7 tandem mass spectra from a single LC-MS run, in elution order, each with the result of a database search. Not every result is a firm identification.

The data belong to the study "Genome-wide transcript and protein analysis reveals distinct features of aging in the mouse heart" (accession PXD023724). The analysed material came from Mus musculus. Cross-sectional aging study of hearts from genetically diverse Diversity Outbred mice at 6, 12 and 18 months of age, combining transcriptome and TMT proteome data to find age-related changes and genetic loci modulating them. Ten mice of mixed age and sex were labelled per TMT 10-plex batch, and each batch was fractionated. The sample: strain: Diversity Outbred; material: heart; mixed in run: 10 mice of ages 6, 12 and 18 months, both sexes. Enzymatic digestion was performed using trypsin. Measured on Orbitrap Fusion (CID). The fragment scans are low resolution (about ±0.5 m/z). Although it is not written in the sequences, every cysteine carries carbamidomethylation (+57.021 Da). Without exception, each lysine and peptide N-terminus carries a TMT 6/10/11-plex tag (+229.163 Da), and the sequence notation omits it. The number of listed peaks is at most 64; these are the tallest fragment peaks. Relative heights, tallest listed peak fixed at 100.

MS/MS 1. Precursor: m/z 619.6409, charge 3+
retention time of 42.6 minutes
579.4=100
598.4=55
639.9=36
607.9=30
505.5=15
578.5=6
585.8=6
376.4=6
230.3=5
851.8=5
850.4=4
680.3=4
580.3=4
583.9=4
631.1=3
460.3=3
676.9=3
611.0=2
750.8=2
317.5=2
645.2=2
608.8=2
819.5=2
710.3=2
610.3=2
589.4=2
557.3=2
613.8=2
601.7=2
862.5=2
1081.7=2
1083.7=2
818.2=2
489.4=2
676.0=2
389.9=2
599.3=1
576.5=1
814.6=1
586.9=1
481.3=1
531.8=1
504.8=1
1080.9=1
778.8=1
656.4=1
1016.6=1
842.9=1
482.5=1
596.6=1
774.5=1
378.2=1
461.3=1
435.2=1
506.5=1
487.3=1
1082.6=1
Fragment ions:
317.5	b1
376.4	y1
505.5	y2
506.5	y2+i
579.4	b3
580.3	b3+i
607.9	b9^2
631.1	y9-H2O^2
639.9	y9^2
676.9	b10^2
680.3	b4
Potential peptides:
- SFDTPPPPM(ox)DEK, carrying a sodium ion in place of a proton (+21.982 Da) at an undetermined site 80%

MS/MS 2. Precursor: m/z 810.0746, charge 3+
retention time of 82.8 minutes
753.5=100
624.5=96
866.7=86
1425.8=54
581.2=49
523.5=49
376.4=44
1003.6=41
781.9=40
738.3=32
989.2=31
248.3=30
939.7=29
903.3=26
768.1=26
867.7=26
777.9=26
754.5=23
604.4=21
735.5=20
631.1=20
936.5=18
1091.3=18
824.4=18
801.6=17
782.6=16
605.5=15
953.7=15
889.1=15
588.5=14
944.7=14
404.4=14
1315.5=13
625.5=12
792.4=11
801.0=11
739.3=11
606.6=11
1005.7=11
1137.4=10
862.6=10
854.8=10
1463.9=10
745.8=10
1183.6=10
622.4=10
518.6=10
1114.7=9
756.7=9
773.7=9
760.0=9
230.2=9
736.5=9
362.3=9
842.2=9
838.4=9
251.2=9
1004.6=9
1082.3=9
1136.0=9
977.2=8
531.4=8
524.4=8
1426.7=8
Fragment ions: nothing assigned
Potential peptides: no reliable match

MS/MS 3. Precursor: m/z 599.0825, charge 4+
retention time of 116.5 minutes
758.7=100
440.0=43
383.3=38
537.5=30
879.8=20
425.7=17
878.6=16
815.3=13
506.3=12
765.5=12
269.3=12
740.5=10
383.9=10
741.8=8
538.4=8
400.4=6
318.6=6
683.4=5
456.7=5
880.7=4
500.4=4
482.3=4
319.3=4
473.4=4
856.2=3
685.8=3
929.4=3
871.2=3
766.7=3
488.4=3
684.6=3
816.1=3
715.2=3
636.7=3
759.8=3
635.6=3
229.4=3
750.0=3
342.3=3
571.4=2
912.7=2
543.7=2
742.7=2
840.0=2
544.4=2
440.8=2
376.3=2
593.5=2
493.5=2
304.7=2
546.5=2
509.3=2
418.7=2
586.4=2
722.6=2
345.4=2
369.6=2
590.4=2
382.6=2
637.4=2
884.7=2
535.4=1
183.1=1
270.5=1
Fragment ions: nothing assigned
Potential peptides: no reliable match

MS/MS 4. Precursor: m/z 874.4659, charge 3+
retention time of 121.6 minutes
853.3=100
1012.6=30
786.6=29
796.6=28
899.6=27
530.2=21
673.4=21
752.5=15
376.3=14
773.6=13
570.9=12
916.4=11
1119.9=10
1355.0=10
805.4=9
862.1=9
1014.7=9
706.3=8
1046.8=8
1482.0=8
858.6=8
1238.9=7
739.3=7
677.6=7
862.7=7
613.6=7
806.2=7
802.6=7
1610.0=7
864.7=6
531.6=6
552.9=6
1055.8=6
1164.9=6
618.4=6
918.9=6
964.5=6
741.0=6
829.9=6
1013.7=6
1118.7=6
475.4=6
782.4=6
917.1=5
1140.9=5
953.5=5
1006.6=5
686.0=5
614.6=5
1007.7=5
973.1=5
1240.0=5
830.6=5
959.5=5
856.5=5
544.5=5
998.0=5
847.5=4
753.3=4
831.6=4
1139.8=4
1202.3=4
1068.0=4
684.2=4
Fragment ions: nothing assigned
Potential peptides: no peptide assigned

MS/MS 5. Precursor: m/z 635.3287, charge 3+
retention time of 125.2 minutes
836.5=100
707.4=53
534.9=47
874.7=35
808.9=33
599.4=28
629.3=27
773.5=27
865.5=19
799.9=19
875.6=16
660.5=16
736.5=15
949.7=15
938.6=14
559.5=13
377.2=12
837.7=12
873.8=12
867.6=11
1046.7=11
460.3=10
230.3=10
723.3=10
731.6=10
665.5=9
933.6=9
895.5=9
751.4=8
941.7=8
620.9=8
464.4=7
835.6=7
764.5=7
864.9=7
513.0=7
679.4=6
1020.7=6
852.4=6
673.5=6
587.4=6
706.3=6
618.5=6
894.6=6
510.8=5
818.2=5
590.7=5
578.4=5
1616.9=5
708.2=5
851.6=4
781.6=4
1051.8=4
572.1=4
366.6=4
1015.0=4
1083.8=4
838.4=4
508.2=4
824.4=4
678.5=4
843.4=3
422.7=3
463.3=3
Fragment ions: nothing assigned
Potential peptides: unknown

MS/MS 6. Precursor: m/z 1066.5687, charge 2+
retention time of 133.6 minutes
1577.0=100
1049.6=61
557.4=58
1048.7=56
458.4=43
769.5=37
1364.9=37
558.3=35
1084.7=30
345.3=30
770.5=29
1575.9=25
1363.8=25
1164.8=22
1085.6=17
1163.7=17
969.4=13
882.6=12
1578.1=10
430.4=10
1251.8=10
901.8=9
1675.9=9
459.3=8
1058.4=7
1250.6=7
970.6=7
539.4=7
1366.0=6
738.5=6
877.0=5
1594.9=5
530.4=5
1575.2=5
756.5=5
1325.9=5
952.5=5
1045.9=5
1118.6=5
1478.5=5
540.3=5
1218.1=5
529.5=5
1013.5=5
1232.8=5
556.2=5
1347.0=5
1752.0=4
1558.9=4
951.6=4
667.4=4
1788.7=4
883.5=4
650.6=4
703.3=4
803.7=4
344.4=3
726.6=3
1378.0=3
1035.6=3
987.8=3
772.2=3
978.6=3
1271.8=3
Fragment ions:
345.3	b1
430.4	a2
458.4	b2
459.3	b2+i
529.5	a3
557.4	b3
650.6	y3-NH3
667.4	y3
738.5	y4
769.5	b5
882.6	b6
901.8	y5
951.6	b7-H2O
969.4	b7
970.6	b7+i
1048.7	y6
1084.7	b8
1085.6	b8+i
1163.7	y7
1232.8	y8-H2O
1363.8	y9
1558.9	y11-NH3
1575.9	y11
Potential peptides:
- DLVPDLSN(deam)FYAQYK 99%

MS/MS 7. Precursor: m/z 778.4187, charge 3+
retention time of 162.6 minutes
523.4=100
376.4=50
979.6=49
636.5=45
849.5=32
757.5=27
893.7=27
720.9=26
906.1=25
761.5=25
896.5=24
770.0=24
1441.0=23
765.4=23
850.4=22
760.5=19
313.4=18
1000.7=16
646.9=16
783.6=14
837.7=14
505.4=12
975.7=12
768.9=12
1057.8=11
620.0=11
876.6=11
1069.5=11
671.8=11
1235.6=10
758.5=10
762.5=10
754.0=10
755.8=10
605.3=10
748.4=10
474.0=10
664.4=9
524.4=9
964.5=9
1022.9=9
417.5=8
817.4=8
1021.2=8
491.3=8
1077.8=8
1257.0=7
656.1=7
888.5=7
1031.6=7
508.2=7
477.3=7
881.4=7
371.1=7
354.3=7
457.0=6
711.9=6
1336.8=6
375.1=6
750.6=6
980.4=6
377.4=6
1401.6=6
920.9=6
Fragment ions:
376.4	y1
377.4	y1+i
477.3	b7^2
505.4	y2-H2O
523.4	y2
524.4	y2+i
620.0	b10-H2O^2
636.5	y3 or b4
664.4	b11^2
720.9	b12^2
765.4	y4 or b5-H2O
783.6	b5
849.5	y13^2 or b14^2
876.6	y5-NH3
893.7	y5
896.5	b6
906.1	b15^2
979.6	b16^2
1077.8	y7
1441.0	b12
Potential peptides:
- MSSTFIGN(deam)STAIQELFK 95%